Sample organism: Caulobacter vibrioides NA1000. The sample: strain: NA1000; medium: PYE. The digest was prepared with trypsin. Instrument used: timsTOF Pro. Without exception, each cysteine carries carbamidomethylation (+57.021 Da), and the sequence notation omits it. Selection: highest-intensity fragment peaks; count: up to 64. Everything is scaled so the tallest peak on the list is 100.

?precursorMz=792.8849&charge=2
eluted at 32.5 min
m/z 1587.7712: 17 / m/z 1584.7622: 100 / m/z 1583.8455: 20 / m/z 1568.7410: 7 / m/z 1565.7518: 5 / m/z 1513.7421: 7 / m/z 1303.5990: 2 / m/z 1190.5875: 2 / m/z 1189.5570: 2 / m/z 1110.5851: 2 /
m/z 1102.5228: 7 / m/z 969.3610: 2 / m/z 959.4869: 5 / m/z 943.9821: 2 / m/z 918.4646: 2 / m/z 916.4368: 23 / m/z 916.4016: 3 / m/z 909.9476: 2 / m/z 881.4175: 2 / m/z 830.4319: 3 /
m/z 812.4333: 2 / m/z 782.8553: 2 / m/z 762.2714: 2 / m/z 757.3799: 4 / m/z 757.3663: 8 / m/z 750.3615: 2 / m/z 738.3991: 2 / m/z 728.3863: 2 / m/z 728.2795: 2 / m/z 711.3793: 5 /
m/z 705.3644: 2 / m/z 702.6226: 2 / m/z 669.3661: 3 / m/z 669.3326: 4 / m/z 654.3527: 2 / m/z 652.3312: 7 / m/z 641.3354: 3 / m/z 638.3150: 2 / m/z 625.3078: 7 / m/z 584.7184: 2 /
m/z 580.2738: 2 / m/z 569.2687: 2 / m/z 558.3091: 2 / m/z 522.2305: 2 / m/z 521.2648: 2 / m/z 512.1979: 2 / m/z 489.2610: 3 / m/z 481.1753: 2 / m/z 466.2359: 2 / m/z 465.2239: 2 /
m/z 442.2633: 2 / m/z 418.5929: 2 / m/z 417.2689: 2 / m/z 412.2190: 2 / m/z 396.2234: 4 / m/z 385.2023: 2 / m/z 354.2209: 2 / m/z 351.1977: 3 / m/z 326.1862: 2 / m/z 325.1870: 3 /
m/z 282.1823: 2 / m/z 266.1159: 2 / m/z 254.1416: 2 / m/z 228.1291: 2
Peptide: APLNSWPDNTNLDK (prob. 0.99)
Molecular formula: C69H105N19O24
Precursor mass error: -1.7 ppm
Intensity explained: 53%
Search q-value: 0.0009
Protein: Catalase-peroxidase (katG, O31066)
Taxon: Caulobacter vibrioides
Peptide ends: one end was not made by the enzyme
Residues whose order the peaks leave open: P2-L3, P7-D8, N9-T10, N11-K14
Fragment annotation: b3 (282.1823), internal-PLN (325.1870), b4 (396.2234), internal-PLNS (412.2190), b5-NH3 (466.2359), y4 (489.2610), b6 (669.3326), y13²⁺ (757.3663), b8 (881.4175), y8 (916.4368), y9 (1102.5228), y10 (1189.5570), y11 (1303.5990), y13 (1513.7421), precursor (1584.7622)